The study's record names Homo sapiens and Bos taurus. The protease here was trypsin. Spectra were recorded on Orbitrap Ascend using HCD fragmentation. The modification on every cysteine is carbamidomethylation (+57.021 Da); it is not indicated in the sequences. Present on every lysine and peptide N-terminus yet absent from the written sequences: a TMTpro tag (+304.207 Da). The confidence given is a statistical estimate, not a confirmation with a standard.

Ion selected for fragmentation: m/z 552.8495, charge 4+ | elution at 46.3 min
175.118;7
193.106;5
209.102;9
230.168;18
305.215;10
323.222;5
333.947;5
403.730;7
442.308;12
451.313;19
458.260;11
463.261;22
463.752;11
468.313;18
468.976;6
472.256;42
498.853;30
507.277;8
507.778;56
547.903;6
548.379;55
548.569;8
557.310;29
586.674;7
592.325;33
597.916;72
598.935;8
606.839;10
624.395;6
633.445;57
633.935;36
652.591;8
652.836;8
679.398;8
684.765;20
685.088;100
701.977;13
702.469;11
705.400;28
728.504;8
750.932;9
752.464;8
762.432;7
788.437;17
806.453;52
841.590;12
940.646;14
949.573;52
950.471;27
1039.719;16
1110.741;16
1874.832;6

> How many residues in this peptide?
Length: 12 residues.

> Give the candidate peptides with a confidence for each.
GTEITHAVVIKK
Match probability: 0.99

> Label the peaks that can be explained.
209.102 [internal-HA] | 442.308 [y2 2+] | 451.313 [y1] | 463.261 [b6-H2O 2+] | 468.313 [y7 3+] | 472.256 [b6 2+] | 498.853 [y3 2+] | 507.778 [b7 2+] | 548.379 [y4 2+] | 557.310 [b8 2+] | 592.325 [b3] | 597.916 [y5 2+] | 606.839 [b9 2+] | 633.445 [y6 2+] | 701.977 [y7 2+] | 705.400 [b4] | 788.437 [b5-H2O] | 806.453 [b5]